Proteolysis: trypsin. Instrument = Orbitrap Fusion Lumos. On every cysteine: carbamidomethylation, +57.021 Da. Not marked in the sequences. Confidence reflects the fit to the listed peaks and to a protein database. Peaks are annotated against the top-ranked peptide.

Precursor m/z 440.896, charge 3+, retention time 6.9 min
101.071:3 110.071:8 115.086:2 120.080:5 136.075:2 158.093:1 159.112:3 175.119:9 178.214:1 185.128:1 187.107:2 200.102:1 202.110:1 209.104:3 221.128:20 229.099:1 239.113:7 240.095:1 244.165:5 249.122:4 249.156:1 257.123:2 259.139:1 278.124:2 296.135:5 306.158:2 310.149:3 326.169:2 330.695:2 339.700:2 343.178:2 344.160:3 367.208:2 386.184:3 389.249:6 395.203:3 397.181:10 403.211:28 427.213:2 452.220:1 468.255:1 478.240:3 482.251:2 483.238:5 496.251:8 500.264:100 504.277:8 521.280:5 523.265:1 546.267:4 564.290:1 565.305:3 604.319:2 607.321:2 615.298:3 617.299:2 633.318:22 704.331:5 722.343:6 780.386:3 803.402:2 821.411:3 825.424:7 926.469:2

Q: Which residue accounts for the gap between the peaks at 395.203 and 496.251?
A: The peaks are 101.048 apart, matching threonine (T) with residue mass 101.048.

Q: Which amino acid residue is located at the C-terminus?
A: Arginine (R)

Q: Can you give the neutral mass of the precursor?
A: First m/z − 1.00728, then × 3: 1319.666 Da.

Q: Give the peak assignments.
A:
110.071 → imm H
158.093 → y1-NH3
159.112 → a2
175.119 → y1
187.107 → b2
202.110 → y3^2
209.104 → int AH
229.099 → int PM
239.113 → int HT
278.124 → int SAH-H2O
296.135 → int SAH
306.158 → y2
310.149 → int AHT
326.169 → int PLD
367.208 → a4
386.184 → y3-NH3
395.203 → b4
397.181 → int SAHT
403.211 → y3
468.255 → a5
478.240 → b5-H2O
482.251 → y4-H2O
483.238 → y4-NH3
496.251 → b5
500.264 → y4
523.265 → y9-H2O^2
615.298 → y5
803.402 → b8-H2O
821.411 → b8
825.424 → y7
926.469 → y8

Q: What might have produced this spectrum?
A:
1. VSAHTPLDPPMR | 99%